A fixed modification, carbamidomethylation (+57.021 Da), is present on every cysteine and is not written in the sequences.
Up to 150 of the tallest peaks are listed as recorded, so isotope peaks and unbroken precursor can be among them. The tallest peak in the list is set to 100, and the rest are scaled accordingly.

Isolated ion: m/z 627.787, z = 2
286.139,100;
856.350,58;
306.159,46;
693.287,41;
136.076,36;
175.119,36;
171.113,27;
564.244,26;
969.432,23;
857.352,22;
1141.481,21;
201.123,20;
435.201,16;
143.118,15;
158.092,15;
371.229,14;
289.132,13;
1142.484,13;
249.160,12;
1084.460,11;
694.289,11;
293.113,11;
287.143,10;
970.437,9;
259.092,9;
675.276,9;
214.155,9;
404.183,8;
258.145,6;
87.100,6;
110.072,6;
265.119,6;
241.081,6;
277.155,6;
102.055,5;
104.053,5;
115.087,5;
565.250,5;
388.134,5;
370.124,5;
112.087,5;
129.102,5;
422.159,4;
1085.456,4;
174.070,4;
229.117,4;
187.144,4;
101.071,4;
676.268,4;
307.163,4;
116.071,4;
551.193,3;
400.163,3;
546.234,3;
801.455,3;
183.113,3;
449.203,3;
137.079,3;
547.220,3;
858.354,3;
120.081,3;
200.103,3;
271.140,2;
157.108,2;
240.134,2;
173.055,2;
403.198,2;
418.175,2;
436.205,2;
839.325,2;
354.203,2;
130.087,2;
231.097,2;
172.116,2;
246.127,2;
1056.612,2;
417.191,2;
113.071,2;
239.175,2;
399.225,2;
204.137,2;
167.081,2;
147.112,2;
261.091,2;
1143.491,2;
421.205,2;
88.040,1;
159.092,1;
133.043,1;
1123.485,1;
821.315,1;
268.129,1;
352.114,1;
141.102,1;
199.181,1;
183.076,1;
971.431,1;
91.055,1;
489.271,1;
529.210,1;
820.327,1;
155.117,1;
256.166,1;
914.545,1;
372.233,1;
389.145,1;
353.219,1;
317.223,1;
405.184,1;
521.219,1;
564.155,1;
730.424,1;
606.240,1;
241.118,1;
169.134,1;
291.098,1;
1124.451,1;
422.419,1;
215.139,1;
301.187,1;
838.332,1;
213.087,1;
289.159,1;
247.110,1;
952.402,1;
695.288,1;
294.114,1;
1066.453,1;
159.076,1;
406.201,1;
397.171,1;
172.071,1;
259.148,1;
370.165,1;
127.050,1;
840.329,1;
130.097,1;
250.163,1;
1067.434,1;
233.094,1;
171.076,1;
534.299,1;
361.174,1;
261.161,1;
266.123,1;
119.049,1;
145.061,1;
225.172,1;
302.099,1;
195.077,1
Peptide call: LGDLYEEEMR [0.99]
Theoretical neutral mass: 1253.5598 Da; Share of listed intensity explained: 84%; Bond coverage: 9 of 9; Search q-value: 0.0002; Precursor neutral mass: 1253.559 Da
Peak identities:
b3 286.139
y6 856.350
y2 306.159
y5 693.287
Y immonium 136.076
y1 175.119
b2 171.113
y4 564.244
y7 969.432
y6 isotope 857.352
y9 1141.481
internal DL-CO 201.123
y3 435.201
a2 143.118
y1-NH3 158.092
a4 371.229
y2-NH3 289.132
y9 isotope 1142.484
internal LY-CO 249.160
y8 1084.460
y5 isotope 694.289
internal YE 293.113
b3 isotope 287.143
y7 isotope 970.437
internal EE 259.092
y5-H2O 675.276
a3 258.145
internal YE-CO 265.119
internal EE-H2O 241.081
internal LY 277.155
E immonium 102.055
M immonium 104.053
y4 isotope 565.250
internal EEE 388.134
internal EEE-H2O 370.124
R-NH3 immonium 112.087
internal YEE 422.159
y8 isotope 1085.456
internal DL 229.117
y2 isotope 307.163
y4-H2O 546.234
internal GDLY 449.203
Y immonium isotope 137.079
y4-NH3 547.220
y6 2nd isotope 858.354
y1-H2O 157.108
internal GD 173.055
y3-NH3 418.175
y3 isotope 436.205
y6-NH3 839.325
internal EE-CO 231.097
b2 isotope 172.116
y3-H2O 417.191
b4 399.225
internal EM 261.091
y9 2nd isotope 1143.491
D immonium 88.040
b3-H2O 268.129
a4 isotope 372.233
y9-NH3 1124.451
y6-H2O 838.332
y7-NH3 952.402
y5 2nd isotope 695.288
internal YE isotope 294.114
y8-H2O 1066.453
a3 isotope 259.148
y6-NH3 isotope 840.329
internal LY-CO isotope 250.163
y8-NH3 1067.434
internal EM-CO 233.094
internal YE-CO isotope 266.123
internal GD-CO 145.061

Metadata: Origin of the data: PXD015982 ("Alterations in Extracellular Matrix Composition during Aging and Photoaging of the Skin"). This sample is of Homo sapiens origin. The sample: material: skin, inner arm (sun-protected); extract: cellular fraction (NaCl/CHAPS). The digest was prepared with trypsin. Measured on LTQ Orbitrap Velos.